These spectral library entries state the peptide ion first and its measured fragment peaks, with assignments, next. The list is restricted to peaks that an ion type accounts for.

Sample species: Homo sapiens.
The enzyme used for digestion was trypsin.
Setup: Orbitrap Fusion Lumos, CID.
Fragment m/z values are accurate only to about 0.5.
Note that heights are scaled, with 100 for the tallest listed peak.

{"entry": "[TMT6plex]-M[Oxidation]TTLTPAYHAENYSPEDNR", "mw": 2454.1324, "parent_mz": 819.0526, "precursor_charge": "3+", "data": [[667.08,100,"b10²⁺"],[631.64,88,"b9²⁺"],[1124.60,81,"b8"],[731.76,63,"b11²⁺"],[1194.59,54,"y10"],[1123.56,52,"y9"],[717.41,49,"y6"],[1195.62,48,"y10 M+1"],[630.37,46,"y5"],[1125.64,42,"b8 M+1"],[994.52,36,"y8"],[289.22,36,"y2"],[913.88,35,"b14²⁺"],[961.60,28,"b7"],[880.42,28,"y7"],[995.50,27,"y8 M+1"],[718.41,23,"y6 M+1"],[869.97,22,"b13²⁺"],[666.27,20,"y11²⁺"],[788.38,18,"b12²⁺"],[1083.98,15,"b17²⁺"],[779.55,15,"b12-H2O²⁺"],[1332.67,14,"b10"],[962.59,14,"b7 M+1"]]}
Estimated probability: 99%

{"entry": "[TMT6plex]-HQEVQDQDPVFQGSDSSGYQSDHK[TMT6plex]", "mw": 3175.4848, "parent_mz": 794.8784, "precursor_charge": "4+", "data": [[984.81,100,"y16²⁺"],[656.87,80,"y16³⁺"],[749.13,79,"y12²⁺"],[605.50,74,"b8²⁺"],[886.74,66,"y14²⁺"],[777.18,51,"b11²⁺"],[703.59,41,"b10²⁺"],[1209.66,26,"b8"],[840.93,21,"b12²⁺"],[1042.04,19,"y17²⁺"],[654.14,18,"b9²⁺"],[720.49,17,"y11²⁺"],[813.15,17,"y13²⁺"],[869.58,13,"b13²⁺"],[966.50,13,"b6"],[484.11,12,"b6²⁺"],[1210.64,11,"b8 M+1"],[677.03,9,"y10²⁺"],[851.52,8,"b5"],[547.97,8,"b7²⁺"],[723.48,7,"b4"],[936.19,6,"y15²⁺"],[967.54,5,"b6 M+1"],[1106.17,5,"y18²⁺"],[513.35,4,"y2"]]}
Estimated probability: 99%